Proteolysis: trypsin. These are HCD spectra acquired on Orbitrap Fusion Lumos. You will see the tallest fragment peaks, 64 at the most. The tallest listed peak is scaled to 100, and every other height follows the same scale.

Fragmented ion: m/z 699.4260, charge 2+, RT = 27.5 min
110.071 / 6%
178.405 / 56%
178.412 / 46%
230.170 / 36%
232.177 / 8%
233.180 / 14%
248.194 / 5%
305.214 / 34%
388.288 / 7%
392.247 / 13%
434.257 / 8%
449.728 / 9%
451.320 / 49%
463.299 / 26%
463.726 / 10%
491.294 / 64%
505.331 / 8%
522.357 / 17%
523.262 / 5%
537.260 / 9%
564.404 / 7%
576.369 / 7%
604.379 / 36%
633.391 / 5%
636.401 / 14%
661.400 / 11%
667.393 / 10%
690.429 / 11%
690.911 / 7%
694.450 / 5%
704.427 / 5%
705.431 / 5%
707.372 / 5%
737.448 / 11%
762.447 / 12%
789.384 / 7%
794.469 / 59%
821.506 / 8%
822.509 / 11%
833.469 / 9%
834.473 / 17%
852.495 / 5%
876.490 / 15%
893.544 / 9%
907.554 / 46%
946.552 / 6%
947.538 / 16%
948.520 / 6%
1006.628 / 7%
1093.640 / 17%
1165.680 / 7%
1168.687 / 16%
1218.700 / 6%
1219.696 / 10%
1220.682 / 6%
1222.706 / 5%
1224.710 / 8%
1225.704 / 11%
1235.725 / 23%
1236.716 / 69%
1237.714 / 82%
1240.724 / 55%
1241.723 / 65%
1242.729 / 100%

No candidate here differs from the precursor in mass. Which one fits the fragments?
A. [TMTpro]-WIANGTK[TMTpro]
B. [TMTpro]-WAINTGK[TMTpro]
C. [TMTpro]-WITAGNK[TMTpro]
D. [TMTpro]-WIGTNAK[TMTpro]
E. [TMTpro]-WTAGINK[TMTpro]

Candidate D. Totals of matched b and y ions: 6 for A, 4 for B, 8 for C, 11 for D and 5 for E.

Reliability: 0.99
Fragment matches: 451.32 -> y1 +K[TMTpro], 522.36 -> y2 +A, 636.40 -> y3 +N, 737.45 -> y4 +T, 794.47 -> y5 +G, 907.55 -> y6 +I, 491.29 -> b1 +[TMTpro]-W, 604.38 -> b2 +I, 661.40 -> b3 +G, 762.45 -> b4 +T, 876.49 -> b5 +N, 505.33 -> y2-NH3, 463.30 -> a1, 690.91 -> precursor-NH3²⁺, 305.21 -> whole tag